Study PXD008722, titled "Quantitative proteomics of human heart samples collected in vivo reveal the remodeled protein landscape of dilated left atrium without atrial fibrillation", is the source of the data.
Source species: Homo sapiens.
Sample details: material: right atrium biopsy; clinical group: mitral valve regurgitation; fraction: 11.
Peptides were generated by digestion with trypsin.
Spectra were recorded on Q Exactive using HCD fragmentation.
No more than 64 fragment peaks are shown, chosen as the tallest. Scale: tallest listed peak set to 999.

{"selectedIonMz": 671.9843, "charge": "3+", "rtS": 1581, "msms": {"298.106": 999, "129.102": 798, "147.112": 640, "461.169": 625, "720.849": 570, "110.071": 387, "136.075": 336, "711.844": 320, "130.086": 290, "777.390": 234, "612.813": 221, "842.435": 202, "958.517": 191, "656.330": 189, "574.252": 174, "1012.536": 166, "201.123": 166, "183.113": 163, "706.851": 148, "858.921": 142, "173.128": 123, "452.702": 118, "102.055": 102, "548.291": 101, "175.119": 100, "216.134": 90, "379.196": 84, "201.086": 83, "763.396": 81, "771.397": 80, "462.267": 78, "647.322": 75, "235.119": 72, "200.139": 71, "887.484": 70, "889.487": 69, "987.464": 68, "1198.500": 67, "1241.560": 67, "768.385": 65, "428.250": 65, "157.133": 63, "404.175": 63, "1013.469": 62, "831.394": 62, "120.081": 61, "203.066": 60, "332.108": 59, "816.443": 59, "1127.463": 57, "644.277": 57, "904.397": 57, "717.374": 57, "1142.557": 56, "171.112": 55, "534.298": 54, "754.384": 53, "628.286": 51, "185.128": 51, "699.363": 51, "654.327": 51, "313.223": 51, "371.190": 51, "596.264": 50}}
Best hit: KALDSTTVAAHESEIYC[Trioxidation]K
P(correct): 90%
Other contenders: none close
PTMs: trioxidation on C17; Share of listed intensity explained: 77%; Backbone bonds with an ion: 14 of 17; Protein match: Cysteine and glycine-rich protein 3 (CSRP3, P50461); Location: 42-59; Order not shown by the fragments: K1-A2, S5-T7
Peak annotations: 147.112: y1, 298.106: y2, 461.169: y3, 574.252: y4, 1127.463: y9, 1198.500: y10, 200.139: b2, 313.223: b3, 428.250: b4, 717.374: b7, 816.443: b8, 887.484: b9, 958.517: b10, 548.291: b11^2, 612.813: b12^2, 656.330: b13^2, 720.849: b14^2, 777.390: b15^2, 858.921: b16^2, 129.102: y1-18, 130.086: y1-17, 183.113: b2-17, 699.363: b7-18, 647.322: b13-18^2, 711.844: b14-18^2, 768.385: b15-18^2, 157.133: internal-AL-28, 171.112: internal-VA, 173.128: internal-TV-28, 185.128: internal-AL, 201.123: internal-TV, 203.066: internal-DS, 102.055: E immonium, 110.071: H immonium, 136.075: Y immonium